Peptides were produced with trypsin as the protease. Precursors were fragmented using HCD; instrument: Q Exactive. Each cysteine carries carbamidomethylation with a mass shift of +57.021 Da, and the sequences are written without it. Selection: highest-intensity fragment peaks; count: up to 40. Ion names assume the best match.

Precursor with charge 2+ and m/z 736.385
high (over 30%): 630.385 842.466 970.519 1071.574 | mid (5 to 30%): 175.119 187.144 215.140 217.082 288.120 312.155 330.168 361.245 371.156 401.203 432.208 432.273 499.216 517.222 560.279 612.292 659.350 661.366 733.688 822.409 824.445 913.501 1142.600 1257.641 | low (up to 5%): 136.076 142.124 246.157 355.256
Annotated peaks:
361.25  y3
630.39  y6
842.47  y8
913.50  y9
970.52  y10
1071.57  y11
1142.60  y12
1257.64  y13
215.14  b2
330.17  b3
401.20  b4
824.45  y8-H2O
312.16  b3-H2O
612.29  b7-H2O
187.14  a2
217.08  internal-TD
288.12  internal-TDA
Peptide candidates:
#1 ITDATGAPDPTATIK: 0.99
PTMs: none | Formula: C63H106N16O24 | Calculated monoisotopic mass: 1470.7566 Da | Bond coverage: 8 of 14 | Observed mass: 1470.755 Da | Order taken from the database: I1-T2, P8-D9, P10-A12, T13-K15